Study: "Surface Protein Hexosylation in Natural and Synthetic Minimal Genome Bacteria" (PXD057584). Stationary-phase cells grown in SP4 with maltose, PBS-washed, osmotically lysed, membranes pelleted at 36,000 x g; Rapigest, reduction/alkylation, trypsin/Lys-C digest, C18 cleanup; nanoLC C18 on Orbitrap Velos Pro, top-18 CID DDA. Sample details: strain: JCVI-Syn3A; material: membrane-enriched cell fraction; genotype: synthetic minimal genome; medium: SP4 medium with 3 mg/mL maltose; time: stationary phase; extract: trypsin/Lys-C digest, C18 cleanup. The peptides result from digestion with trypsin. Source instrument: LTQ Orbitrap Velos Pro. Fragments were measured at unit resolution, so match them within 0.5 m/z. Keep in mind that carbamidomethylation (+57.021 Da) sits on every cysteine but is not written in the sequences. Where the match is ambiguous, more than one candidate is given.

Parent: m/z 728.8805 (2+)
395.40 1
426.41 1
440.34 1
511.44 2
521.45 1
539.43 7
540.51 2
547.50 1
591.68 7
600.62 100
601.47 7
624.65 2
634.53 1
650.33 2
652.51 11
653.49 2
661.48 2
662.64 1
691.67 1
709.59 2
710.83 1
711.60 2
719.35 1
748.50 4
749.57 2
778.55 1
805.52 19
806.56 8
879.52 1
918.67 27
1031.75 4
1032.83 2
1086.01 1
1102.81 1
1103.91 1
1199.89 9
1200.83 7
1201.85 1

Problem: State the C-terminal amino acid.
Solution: The residue is arginine (R).

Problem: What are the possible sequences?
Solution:
  TGVPAIIGSNGWER (99%)

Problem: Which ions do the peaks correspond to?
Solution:
539.43: b6
540.51: b6 M+1
591.68: y11-H2O^2
600.62: y11^2
652.51: b7
653.49: b7 M+1
661.48: y5
662.64: y5 M+1
709.59: b8
748.50: y6
749.57: y6 M+1
805.52: y7
806.56: y7 M+1
918.67: y8
1031.75: y9
1032.83: y9 M+1
1199.89: y11
1200.83: y11 M+1

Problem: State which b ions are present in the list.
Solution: b6, b7 and b8.

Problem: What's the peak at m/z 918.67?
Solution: That peak, m/z 918.67, is y8: the last 8 residues (IGSNGWER), charge 1+.

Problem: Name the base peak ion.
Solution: At m/z 600.62: y11^2, corresponding to the last 11 residues (PAIIGSNGWER), charge 2+.

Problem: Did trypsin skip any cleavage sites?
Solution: No missed sites.